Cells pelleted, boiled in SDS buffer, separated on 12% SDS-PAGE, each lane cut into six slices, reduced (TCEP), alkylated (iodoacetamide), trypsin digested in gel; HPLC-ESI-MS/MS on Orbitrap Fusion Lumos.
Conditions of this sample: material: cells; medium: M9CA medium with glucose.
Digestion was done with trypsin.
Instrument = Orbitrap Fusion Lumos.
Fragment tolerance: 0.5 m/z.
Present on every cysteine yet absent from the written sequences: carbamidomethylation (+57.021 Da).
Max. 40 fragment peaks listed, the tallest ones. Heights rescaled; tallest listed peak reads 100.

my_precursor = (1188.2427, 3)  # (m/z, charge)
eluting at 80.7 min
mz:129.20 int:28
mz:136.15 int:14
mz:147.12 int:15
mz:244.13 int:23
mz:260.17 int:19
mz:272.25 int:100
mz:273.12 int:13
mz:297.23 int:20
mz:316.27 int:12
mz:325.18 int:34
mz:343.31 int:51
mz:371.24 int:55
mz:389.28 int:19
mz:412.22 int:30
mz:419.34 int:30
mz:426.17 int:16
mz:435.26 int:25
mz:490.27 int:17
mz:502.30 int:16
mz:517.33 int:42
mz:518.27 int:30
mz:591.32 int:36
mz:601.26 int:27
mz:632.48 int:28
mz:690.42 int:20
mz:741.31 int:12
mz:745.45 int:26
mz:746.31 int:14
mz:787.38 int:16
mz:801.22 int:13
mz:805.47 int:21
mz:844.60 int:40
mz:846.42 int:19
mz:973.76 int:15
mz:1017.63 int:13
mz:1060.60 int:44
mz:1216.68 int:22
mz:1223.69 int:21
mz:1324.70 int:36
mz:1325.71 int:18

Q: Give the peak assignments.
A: [(129.20, "y1-H2O"), (136.15, "Imm-Y"), (147.12, "y1"), (244.13, "a3"), (260.17, "y2"), (272.25, "b3"), (371.24, "b4"), (389.28, "y3"), (490.27, "a5"), (517.33, "y4"), (591.32, "a6"), (601.26, "b6-H2O"), (632.48, "y5"), (690.42, "b7"), (745.45, "y6"), (746.31, "y6 M+1"), (787.38, "b8-H2O or b16²⁺"), (805.47, "b8"), (844.60, "y7"), (973.76, "y8"), (1060.60, "y9"), (1216.68, "b12"), (1223.69, "y10"), (1324.70, "y11"), (1325.71, "y11 M+1")]

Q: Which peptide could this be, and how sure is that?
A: VDGVFTADPAKDPSATM[Oxidation]YDQLTYSEVLDKELK (very high)

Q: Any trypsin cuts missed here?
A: The chain stayed uncut after K11 and K29, which makes 2.

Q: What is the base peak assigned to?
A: mz=272.25; ion=b3; description=the first 3 residues (VDG), charge 1+

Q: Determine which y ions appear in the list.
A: y1, y2, y3, y4, y5, y6, y7, y8, y9, y10 and y11.

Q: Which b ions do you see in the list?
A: b3, b4, b7, b8 and b12.